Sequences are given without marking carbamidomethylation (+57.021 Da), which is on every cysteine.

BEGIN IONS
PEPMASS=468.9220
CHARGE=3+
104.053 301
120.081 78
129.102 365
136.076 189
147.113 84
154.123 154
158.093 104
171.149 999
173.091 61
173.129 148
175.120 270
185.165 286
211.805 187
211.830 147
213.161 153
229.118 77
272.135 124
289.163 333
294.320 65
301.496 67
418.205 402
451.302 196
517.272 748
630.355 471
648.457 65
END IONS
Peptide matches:
#1 MDKTVTVLVENR, 0.90
PTMs: none | Elemental formula: C59H105N17O20S | Intensity explained: 54% | Backbone bonds with an ion: 5 of 11 | Order not fixed by the main ion series: M1-V7
Marked peaks: Imm-M 104.053 | y1-NH3 158.093 | y1 175.120 | internal VL-CO 185.165 | internal VL 213.161 | internal VE 229.118 | y2-NH3 272.135 | y2 289.163 | y3 418.205 | y4 517.272 | y5 630.355

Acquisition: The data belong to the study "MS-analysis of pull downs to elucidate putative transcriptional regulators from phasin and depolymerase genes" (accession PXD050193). The sample analysed here came from Cupriavidus necator H16. Sample details: strain: Re2058/pCB113 (derived from H16); material: promoter pull-down eluate from crude protein extract; medium: mineral salts medium with canola oil and urea; treatment: promoter DNA pull-down. Proteolysis: trypsin. The experiment used Q Exactive HF as its mass spectrometer. Peaks come from MaxQuant's processed lists, in which most multiply charged fragments are given as 1+.